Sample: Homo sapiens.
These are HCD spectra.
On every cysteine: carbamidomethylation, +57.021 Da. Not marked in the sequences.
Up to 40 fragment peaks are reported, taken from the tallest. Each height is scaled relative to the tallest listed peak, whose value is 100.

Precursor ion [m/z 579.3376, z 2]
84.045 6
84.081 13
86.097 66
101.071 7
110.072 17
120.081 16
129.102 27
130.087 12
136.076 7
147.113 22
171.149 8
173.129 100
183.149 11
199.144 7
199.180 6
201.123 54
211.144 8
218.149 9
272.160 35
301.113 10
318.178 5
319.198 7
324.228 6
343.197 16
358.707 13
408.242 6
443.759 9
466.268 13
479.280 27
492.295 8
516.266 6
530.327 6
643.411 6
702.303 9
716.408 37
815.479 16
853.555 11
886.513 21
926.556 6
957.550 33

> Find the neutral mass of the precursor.
1156.661 Da [(m/z − 1.00728) × 2].

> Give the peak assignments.
- 84.081: immonium K-NH3
- 86.097: immonium L/I
- 110.072: immonium H
- 120.081: immonium F
- 129.102: y1-H2O
- 130.087: y1-NH3
- 147.113: y1
- 173.129: a2
- 201.123: b2
- 218.149: y2
- 272.160: b3
- 319.198: y3
- 343.197: b4
- 358.707: y6^2
- 408.242: y7^2
- 443.759: y8^2
- 466.268: y4
- 479.280: y9^2
- 716.408: y6
- 815.479: y7
- 886.513: y8
- 957.550: y9

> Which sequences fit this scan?
1) SLAAVHLFTAK: confident

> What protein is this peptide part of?
Vacuolar protein sorting-associated protein 51 homolog (VPS51, Q9UID3), residues 460 to 470.

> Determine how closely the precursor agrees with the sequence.
We calculate m/z 579.3375, so the error is +0.2 ppm.

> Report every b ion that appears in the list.
b2, b3 and b4.

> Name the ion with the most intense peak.
Assignment for m/z 173.129: a2, i.e. the first 2 residues (SL), charge 1+, minus CO.